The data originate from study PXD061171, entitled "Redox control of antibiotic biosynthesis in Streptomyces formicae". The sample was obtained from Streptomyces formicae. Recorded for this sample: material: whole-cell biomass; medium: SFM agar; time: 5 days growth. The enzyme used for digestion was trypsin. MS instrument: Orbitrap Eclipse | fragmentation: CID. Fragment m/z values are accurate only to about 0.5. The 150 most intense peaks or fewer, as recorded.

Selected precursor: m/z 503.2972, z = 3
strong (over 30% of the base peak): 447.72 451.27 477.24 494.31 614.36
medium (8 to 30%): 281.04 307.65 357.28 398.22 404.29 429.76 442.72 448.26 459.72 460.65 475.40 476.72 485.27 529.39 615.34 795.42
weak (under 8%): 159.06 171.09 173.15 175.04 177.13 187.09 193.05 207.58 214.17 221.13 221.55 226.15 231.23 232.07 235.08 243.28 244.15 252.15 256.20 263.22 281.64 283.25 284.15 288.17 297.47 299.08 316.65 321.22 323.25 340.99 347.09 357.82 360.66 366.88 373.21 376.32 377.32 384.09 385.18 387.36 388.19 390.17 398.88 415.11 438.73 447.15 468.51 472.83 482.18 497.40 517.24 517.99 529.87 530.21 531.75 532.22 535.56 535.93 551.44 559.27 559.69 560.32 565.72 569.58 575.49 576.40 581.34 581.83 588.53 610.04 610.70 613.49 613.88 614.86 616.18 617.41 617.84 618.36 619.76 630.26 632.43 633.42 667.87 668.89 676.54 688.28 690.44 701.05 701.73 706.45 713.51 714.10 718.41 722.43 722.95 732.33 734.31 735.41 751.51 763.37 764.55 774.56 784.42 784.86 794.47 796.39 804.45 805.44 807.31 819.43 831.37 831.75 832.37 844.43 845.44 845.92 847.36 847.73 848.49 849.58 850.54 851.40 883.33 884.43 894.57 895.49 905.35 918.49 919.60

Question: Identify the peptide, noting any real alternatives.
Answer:
- (tmtpro)-AGAAGYVYK(tmtpro) [99%]

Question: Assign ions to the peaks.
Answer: 288.17 b4^2, 307.65 y2^2 or b5-H2O^2, 357.28 y3^2, 398.22 b6^2, 447.72 b7^2, 451.27 y1, 529.39 b8^2, 614.36 y2, 632.43 b5, 633.42 b5 13C, 713.51 y3, 795.42 b6, 796.39 b6 13C, 894.57 b7, 895.49 b7 13C